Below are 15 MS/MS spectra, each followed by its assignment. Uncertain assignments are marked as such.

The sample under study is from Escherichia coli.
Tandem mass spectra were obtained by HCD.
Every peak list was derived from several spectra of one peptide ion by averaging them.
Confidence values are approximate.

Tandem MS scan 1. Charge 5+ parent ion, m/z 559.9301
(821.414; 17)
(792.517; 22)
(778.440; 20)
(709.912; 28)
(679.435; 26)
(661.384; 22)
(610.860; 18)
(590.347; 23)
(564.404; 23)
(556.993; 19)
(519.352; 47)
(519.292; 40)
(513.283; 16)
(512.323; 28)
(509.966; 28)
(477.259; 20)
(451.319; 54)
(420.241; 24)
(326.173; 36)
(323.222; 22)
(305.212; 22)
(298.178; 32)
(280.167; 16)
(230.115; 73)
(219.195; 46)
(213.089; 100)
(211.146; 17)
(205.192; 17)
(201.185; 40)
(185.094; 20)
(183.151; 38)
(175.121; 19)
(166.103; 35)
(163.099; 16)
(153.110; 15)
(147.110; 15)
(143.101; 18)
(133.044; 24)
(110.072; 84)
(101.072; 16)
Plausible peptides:
1) [+304.2054]-N[+0.9840]GLAC[+57.0215]ITPISALNQPGK[+304.2054]K[+304.2054] (0.90)
What each peak is:
immonium Q	101.072
immonium C(cam)	133.044
tag ion	305.212
b1	420.241
y1	451.319
b2	477.259
y4^2	519.352
b3	590.347
b4	661.384
b5	821.414

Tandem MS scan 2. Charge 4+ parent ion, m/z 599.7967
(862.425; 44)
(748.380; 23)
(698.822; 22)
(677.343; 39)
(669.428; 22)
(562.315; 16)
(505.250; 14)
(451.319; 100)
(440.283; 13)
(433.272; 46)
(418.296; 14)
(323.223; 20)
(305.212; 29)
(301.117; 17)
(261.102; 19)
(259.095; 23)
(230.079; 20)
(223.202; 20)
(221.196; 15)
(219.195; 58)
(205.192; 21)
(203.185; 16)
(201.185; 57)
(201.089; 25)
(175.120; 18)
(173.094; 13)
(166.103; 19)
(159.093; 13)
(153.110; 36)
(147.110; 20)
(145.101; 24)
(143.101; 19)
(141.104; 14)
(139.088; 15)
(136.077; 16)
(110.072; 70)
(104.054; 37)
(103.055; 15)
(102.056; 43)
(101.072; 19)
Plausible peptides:
1) [+304.2054]-QEDANFSN[+0.9840]NAMAEAFK[+304.2054] (0.50)
2) [+304.2054]-QEDANFSNN[+0.9840]AMAEAFK[+304.2054] (0.40)
What each peak is, taking the likeliest candidate:
immonium Q	101.072
immonium E	102.056
immonium M	104.054
internal DAN	301.117
tag ion	305.212
b1	433.272
y1	451.319
b2	562.315
y3	669.428
b3	677.343
b4	748.380
b5	862.425

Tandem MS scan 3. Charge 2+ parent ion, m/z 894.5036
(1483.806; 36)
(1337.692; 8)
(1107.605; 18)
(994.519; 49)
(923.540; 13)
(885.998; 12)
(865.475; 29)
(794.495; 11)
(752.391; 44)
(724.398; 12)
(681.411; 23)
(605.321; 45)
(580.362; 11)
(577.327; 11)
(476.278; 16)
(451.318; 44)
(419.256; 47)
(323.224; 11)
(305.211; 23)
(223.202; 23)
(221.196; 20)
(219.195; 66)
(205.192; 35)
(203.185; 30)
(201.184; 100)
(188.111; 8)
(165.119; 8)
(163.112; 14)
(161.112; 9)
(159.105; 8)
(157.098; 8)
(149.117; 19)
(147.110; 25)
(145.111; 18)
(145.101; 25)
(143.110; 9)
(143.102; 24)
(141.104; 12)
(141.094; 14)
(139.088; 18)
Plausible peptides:
1) [+304.2054]-NGEFIEITEK[+304.2054] (0.99)
What each peak is:
tag ion	305.211
b1	419.256
y1	451.318
b2	476.278
a3	577.327
y2	580.362
b3	605.321
y3	681.411
a4	724.398
b4	752.391
y4	794.495
b5	865.475
p-NH3^2	885.998
y5	923.540
b6	994.519
b7	1107.605
b9	1337.692

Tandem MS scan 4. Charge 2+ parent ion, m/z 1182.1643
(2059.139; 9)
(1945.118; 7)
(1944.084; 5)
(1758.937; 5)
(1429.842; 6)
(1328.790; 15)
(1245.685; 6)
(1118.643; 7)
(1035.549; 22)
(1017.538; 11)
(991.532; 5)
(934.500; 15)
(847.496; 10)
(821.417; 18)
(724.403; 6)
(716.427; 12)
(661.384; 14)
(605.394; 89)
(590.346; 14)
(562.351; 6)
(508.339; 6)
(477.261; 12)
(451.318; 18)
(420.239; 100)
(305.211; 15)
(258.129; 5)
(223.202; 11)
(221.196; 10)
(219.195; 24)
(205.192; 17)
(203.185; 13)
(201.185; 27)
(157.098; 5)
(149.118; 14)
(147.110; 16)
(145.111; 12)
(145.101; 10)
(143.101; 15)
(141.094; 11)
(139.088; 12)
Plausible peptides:
1) [+304.2054]-N[+0.9840]GLAC[+57.0215]ITPISALNQPGK[+304.2054] (0.99)
What each peak is:
tag ion	305.211
b1	420.239
y1	451.318
b2	477.261
y2	508.339
a3	562.351
b3	590.346
y3	605.394
b4	661.384
y4-NH3	716.427
b5	821.417
y5	847.496
b6	934.500
b7-H2O	1017.538
b7	1035.549
y8	1118.643
b9	1245.685
y10	1328.790
y11	1429.842
b14	1758.937
y16	1944.084
y16 13C	1945.118

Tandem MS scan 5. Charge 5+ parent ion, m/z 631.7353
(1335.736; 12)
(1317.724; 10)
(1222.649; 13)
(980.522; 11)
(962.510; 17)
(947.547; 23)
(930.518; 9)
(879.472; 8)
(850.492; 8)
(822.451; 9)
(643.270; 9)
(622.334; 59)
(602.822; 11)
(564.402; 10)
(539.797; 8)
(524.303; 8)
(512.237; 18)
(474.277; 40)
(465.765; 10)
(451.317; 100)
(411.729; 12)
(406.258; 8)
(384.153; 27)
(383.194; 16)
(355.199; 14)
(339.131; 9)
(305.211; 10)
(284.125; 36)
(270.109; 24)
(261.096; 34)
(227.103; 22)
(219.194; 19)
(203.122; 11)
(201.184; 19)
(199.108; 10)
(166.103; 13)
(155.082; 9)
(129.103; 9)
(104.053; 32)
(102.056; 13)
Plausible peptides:
1) [+304.2054]-TTDVTGTIELPEGVEMVMPGDNIK[+304.2054] (0.99)
What each peak is:
immonium E	102.056
immonium M	104.053
internal PG	155.082
internal PE-CO	199.108
internal PE	227.103
internal PGD	270.109
internal PEG	284.125
tag ion	305.211
internal PEGV	383.194
internal PGDN	384.153
b1	406.258
y1	451.317
y6-NH3^2	465.765
y6^2	474.277
internal PEGVE	512.237
y7^2	539.797
y2	564.402
b3	622.334
internal PEGVEM	643.270
b5	822.451
y5	850.492
b6	879.472
y6-NH3	930.518
y6	947.547
b7-H2O	962.510
b7	980.522
b9	1222.649
b10-H2O	1317.724
b10	1335.736

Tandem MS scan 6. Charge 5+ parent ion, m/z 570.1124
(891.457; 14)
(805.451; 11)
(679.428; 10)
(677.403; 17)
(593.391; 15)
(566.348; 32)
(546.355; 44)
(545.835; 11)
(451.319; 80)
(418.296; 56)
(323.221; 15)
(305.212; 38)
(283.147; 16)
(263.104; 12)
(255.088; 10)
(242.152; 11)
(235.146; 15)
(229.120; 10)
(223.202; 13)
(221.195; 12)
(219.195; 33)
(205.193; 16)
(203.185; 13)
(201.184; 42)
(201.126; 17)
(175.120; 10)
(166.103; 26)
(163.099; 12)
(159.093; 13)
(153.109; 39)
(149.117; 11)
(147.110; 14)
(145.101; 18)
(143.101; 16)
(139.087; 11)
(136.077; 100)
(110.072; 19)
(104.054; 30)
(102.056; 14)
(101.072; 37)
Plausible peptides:
1) [+304.2054]-LQMQQLQQNNIVYFDLDK[+304.2054] (0.90)
What each peak is:
immonium Q	101.072
immonium M	104.054
immonium Y	136.077
internal DL-CO	201.126
internal DL	229.120
internal QL	242.152
internal FD	263.104
tag ion	305.212
b1	418.296
y1	451.319
b2	546.355
y2	566.348
b3	677.403
y3	679.428
b4	805.451

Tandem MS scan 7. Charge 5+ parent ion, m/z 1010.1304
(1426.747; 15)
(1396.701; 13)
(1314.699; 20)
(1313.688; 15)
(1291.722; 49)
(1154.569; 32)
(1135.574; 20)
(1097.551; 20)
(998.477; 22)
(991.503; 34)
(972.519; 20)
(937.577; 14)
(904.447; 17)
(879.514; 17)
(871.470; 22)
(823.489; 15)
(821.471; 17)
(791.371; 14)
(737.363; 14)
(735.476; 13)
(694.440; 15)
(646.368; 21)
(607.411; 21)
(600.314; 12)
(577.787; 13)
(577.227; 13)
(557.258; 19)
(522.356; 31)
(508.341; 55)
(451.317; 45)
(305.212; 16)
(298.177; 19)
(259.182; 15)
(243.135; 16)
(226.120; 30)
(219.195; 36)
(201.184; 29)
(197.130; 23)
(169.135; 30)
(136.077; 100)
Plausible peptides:
1) [+304.2054]-QVSGDEAYLEAAPLAELHAPAGMILPVTSGDYAIPVTN[+0.9840]GSGAVGK[+304.2054] (0.90)
What each peak is:
immonium Y	136.077
internal PV-CO	169.135
internal PV	197.130
internal PAG	226.120
internal LE	243.135
internal PVT	298.177
tag ion	305.212
y1	451.317
y2	508.341
internal PVTSGD	557.258
y3	607.411
y11^2	646.368
y5	735.476
y7	879.514
b7	991.503
b19^2	1135.574
b8	1154.569
y11	1291.722
b23^2	1313.688
b10	1396.701
b25^2	1426.747

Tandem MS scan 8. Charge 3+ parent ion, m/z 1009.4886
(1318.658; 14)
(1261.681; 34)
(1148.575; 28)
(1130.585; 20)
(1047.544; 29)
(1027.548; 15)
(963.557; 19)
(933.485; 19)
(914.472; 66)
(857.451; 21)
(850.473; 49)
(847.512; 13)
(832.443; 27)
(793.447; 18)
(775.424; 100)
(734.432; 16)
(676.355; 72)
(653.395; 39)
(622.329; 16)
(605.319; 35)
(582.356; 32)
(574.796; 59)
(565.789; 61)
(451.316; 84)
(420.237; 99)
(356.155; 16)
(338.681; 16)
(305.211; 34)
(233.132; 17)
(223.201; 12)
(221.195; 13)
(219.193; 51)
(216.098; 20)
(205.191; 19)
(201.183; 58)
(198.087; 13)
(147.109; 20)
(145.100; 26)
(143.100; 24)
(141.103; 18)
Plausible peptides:
1) [+304.2054]-N[+0.9840]GQAVGTNTIGSSEAC[+57.0215]M[+15.9949]LGGM[+15.9949]AMK[+304.2054] (0.99)
What each peak is:
internal TN-H2O	198.087
internal TN	216.098
tag ion	305.211
b1	420.237
y1	451.316
y2	582.356
b3	605.319
y3	653.395
b4	676.355
b5	775.424
y5-CH4SO	793.447
b6	832.443
y6-CH4SO	850.473
y5	857.451
y6	914.472
b7	933.485
y7-CH4SO	963.557
y7	1027.548
b8	1047.544
b9-H2O	1130.585
b9	1148.575
b10	1261.681

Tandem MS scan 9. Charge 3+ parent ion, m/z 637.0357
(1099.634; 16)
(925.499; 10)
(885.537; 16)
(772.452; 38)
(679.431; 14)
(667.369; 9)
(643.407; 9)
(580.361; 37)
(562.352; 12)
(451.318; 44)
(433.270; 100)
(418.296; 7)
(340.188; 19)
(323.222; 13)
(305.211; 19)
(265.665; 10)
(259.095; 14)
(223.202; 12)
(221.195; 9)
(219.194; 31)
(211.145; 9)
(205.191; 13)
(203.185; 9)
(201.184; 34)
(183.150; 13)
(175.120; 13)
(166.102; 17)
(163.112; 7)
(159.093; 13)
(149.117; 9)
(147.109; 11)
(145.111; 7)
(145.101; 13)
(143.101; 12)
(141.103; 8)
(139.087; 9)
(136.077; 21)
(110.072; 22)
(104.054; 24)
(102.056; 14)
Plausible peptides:
1) [+304.2054]-QPLELVDMVEK[+304.2054] (0.99)
What each peak is:
immonium E	102.056
immonium M	104.054
internal PL-CO	183.150
internal PL	211.145
tag ion	305.211
internal PLE	340.188
b1	433.270
y1	451.318
y2-H2O	562.352
y2	580.361
b3	643.407
internal PLELVD	667.369
y3	679.431
b4	772.452
b5	885.537
y5	925.499
b7	1099.634

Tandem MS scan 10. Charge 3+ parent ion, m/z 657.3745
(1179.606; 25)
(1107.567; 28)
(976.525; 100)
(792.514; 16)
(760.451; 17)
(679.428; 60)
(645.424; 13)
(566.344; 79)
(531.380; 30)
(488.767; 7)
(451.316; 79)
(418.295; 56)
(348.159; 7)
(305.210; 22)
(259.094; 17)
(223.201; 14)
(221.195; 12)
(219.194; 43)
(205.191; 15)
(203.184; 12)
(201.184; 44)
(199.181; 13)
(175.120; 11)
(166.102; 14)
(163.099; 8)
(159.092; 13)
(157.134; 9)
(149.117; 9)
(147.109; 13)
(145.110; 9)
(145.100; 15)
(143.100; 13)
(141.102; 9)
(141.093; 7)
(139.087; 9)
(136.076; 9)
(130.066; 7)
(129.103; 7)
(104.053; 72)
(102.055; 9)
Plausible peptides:
1) [+304.2054]-LLNDTDMAIIDK[+304.2054] (0.99)
What each peak is:
immonium M	104.053
tag ion	305.210
b1	418.295
y1	451.316
b2	531.380
y2	566.344
b3	645.424
y3	679.428
b4	760.451
y4	792.514
b6	976.525
b7	1107.567

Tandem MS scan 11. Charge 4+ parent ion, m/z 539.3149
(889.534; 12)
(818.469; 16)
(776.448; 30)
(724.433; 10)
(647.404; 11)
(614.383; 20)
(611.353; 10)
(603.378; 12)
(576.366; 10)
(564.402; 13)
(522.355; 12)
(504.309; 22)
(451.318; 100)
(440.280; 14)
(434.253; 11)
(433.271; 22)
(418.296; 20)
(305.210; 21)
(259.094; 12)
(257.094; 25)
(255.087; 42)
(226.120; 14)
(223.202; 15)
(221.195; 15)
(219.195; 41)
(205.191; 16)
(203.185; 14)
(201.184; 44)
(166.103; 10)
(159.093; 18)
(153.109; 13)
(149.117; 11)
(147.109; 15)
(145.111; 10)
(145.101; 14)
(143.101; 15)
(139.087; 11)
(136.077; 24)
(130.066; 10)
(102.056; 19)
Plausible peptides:
1) [+304.2054]-QAVTNPQN[+0.9840]TLFAIK[+304.2054] (0.80)
2) [+304.2054]-QAVTN[+0.9840]PQNTLFAIK[+304.2054] (0.10)
What each peak is, taking the likeliest candidate:
tag ion	305.210
b1	433.271
y1	451.318
b2	504.309
y2	564.402
b3	603.378
b5	818.469

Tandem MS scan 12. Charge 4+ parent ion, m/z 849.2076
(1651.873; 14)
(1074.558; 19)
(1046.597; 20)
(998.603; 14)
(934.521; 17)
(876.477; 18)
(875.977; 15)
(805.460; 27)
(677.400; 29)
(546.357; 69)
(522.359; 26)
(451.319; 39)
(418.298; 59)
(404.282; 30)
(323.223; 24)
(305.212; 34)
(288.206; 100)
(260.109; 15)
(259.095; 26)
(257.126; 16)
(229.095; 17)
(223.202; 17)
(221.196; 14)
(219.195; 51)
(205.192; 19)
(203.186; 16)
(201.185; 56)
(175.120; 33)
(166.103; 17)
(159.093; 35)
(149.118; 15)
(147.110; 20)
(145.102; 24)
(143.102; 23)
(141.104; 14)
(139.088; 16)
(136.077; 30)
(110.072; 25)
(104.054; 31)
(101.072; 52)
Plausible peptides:
1) [+304.2054]-LQMQQLQQNNIVYFDLDK[+304.2054]YDIR (0.90)
What each peak is:
immonium Q	101.072
immonium M	104.054
immonium Y	136.077
y1	175.120
y2	288.206
tag ion	305.212
b1	418.298
b2	546.357
b3	677.400
b4	805.460
y11^2	875.977
y11^2 13C	876.477
y5	998.603
b6	1046.597
y10	1651.873

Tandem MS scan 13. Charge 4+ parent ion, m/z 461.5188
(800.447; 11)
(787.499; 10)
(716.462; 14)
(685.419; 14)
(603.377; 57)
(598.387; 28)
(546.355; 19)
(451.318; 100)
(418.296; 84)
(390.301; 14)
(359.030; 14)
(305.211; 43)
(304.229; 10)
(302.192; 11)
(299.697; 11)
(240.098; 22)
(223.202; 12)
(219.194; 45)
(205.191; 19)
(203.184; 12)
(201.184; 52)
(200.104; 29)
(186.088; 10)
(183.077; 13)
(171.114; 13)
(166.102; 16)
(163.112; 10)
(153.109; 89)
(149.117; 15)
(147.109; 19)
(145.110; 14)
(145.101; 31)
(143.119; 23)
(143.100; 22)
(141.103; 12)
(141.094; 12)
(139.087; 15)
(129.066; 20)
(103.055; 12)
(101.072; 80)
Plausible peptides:
1) [+304.2054]-LQGIAQQN[+0.9840]SFK[+304.2054] (0.99)
What each peak is:
immonium Q	101.072
y2^2	299.697
tag ion	305.211
a1	390.301
b1	418.296
y1	451.318
b2	546.355
y2	598.387
b3	603.377
y3	685.419
b4	716.462
b5	787.499
y4	800.447

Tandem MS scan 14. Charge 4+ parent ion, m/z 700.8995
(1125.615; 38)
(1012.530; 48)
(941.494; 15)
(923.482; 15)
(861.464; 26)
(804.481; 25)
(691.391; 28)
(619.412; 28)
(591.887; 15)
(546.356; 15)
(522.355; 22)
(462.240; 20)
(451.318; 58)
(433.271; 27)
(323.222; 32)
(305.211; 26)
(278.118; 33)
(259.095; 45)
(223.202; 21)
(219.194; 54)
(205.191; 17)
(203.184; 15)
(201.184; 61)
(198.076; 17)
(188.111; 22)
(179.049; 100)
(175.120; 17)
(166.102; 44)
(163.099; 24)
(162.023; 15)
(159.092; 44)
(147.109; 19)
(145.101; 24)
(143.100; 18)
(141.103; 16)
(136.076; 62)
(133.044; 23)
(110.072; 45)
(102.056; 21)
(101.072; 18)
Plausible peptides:
1) [+304.2054]-QLAEDPFN[+0.9840]NWVALNK[+304.2054]K[+304.2054] (0.35)
2) [+304.2054]-QLAEDPFNN[+0.9840]WVALNK[+304.2054]K[+304.2054] (0.35)
3) [+304.2054]-QLAEDPFNNWVALN[+0.9840]K[+304.2054]K[+304.2054] (0.25)
What each peak is, taking the likeliest candidate:
immonium Q	101.072
immonium E	102.056
immonium W	159.092
tag ion	305.211
b1	433.271
y1	451.318
b2	546.356
b5	861.464
b6-NH3	941.494

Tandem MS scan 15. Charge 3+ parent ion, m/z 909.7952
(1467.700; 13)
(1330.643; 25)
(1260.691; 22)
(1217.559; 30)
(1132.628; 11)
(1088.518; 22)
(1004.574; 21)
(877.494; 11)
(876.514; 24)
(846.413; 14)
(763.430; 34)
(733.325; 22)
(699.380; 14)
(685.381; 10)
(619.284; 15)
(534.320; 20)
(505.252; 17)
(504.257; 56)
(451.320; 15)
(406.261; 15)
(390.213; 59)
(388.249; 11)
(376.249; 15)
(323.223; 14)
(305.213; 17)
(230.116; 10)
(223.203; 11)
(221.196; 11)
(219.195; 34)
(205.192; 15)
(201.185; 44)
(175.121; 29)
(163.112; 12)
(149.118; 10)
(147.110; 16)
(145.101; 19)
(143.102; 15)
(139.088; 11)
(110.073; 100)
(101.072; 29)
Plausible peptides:
1) [+304.2054]-TQTQLQQQHLENQINNN[+0.9840]SQR (0.50)
2) [+304.2054]-TQTQLQQQHLENQINN[+0.9840]NSQR (0.45)
What each peak is, taking the likeliest candidate:
immonium Q	101.072
immonium H	110.073
y1	175.121
internal QT	230.116
tag ion	305.213
y3	390.213
b1	406.261
b2	534.320
y5	619.284
b9^2	699.380
y6	733.325
b4	763.430
y7	846.413
b5	876.514
b6	1004.574
y9	1088.518
b7	1132.628
y10	1217.559
b8	1260.691
y11	1330.643
y12	1467.700